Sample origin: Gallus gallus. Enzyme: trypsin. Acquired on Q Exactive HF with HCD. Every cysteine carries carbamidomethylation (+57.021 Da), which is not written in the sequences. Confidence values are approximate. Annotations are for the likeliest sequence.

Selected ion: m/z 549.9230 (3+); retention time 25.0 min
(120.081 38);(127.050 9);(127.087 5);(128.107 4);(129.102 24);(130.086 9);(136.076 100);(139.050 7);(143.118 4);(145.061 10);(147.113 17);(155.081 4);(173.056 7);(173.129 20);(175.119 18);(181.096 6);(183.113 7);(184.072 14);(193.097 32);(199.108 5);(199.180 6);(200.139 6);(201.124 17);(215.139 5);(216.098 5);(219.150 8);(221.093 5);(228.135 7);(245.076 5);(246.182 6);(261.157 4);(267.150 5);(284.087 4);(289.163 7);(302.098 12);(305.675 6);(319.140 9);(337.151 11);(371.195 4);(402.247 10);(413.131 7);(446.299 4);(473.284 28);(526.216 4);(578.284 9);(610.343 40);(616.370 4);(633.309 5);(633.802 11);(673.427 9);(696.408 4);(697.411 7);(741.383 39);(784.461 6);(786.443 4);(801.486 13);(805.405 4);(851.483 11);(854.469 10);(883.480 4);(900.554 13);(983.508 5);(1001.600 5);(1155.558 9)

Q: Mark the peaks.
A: {"175.119": "y1 +R", "289.163": "y2 +N", "402.247": "y3 +I", "473.284": "y4 +A", "610.343": "y5 +H", "305.675": "y5++", "741.383": "y6 +M", "371.195": "y6++", "854.469": "y7 +I", "983.508": "y8 +E", "1155.558": "y10 +GD", "578.284": "y10++", "145.061": "b2 +GS", "633.309": "y11-H2O++", "633.802": "y11-NH3++", "127.050": "b2-H2O", "184.072": "b3-H2O", "173.056": "internal GD", "193.097": "internal GY-CO", "200.139": "internal IN-CO", "221.093": "internal GY", "228.135": "internal IN", "245.076": "internal DE", "284.087": "internal GDE-H2O", "302.098": "internal GDE", "136.076": "immonium Y"}

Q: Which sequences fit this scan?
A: GSGYQGDEIMHAINR
Est. probability: 99%

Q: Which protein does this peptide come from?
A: Dipeptidyl peptidase 4 (DPP4, A0A8V0ZN73), residues 600 to 614; number of other genes with the same peptide: 1.

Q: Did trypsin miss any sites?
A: No site was missed.

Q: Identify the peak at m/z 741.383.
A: The peak at m/z 741.383 belongs to y6, i.e. the last 6 residues (MHAINR), charge 1+.